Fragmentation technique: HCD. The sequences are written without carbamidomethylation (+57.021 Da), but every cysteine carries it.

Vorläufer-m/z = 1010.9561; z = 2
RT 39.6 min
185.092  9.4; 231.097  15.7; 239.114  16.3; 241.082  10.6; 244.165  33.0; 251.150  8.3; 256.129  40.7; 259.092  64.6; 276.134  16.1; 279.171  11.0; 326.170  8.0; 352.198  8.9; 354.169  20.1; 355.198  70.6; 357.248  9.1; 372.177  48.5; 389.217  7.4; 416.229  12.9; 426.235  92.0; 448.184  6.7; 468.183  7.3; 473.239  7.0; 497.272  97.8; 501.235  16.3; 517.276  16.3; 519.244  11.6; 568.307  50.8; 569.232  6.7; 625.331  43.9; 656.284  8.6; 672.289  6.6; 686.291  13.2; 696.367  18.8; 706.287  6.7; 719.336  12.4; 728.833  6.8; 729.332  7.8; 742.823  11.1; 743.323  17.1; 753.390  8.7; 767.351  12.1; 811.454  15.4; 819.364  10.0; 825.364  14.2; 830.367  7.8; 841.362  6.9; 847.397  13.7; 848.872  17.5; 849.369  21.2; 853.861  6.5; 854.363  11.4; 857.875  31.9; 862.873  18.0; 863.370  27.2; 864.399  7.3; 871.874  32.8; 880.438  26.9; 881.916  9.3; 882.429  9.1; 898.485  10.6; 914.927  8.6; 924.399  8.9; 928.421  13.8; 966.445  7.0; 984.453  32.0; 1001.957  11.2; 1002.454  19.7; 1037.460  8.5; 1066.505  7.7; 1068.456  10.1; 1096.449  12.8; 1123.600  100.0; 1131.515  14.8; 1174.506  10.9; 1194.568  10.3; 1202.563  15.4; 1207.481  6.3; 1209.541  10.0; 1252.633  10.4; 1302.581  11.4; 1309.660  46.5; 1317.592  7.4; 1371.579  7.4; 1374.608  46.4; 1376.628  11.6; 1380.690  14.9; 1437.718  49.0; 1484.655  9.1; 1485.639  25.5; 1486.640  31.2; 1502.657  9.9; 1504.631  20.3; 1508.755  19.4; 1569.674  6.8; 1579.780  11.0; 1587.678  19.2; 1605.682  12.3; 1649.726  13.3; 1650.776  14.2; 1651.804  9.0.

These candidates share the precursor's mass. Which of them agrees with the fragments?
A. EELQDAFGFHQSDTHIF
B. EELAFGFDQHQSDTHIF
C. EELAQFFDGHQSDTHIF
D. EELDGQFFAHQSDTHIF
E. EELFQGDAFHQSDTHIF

E - EELFQGDAFHQSDTHIF.

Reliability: 99%
Assigned peaks:
259.092	b2
372.177	b3
1374.608	y12
871.874	b15²⁺
984.453	y8
1486.640	b13-H2O
863.370	b15-NH3²⁺
1485.639	y13-NH3
1504.631	b13
354.169	b3-H2O
1002.454	p-NH3²⁺
1587.678	b14-H2O
862.873	b15-H2O²⁺
743.323	y13-NH3²⁺
517.276	y4
501.235	b4-H2O
231.097	a2
1202.563	y10
1131.515	y9
825.364	y14²⁺
928.421	b16²⁺
847.397	y7
1649.726	y14
686.291	b12-H2O²⁺
416.229	y3
719.336	y6
1605.682	b14
519.244	b4
1302.581	b11
1001.957	p-H2O²⁺
742.823	y13-H2O²⁺
279.171	y2
1174.506	b10
241.082	b2-H2O
819.364	b7
1502.657	y13
881.916	y15²⁺
1484.655	y13-H2O
352.198	internal-THI
1037.460	b9
830.367	y7-NH3
389.217	internal-LFQ
1371.579	b12-H2O
1317.592	y11
468.183	internal-HQSD
966.445	y8-H2O
448.184	internal-FQGD